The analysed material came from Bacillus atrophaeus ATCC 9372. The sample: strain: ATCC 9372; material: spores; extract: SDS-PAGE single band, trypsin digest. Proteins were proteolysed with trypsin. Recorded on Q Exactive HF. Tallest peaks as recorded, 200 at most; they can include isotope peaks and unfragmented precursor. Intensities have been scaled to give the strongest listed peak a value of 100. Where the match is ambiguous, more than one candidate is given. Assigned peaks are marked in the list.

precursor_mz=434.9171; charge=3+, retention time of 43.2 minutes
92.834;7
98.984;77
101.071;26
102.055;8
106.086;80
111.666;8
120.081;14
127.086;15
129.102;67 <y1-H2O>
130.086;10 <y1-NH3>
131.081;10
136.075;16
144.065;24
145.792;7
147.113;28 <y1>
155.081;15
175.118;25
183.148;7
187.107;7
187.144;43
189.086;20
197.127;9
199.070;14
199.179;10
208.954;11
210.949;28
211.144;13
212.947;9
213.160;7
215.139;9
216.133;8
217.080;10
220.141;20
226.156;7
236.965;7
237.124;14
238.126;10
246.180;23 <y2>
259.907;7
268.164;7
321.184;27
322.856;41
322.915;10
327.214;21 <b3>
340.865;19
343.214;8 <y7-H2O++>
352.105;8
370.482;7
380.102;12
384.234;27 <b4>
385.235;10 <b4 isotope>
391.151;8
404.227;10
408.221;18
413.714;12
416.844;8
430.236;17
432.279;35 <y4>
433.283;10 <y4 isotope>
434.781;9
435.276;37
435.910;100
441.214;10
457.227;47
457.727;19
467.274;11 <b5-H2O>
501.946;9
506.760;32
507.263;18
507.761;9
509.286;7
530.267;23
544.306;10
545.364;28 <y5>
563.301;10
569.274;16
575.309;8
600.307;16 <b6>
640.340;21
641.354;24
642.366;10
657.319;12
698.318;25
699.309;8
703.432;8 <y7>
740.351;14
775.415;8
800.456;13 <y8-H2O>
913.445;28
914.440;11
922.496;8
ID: RAVGTDGTLSVVK 0.99
Mods: none
Theoretical neutral mass: 1301.7303 Da
Error: -0.6 ppm
Matched intensity: 19%
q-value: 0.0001
Protein's organism: Bacillus atrophaeus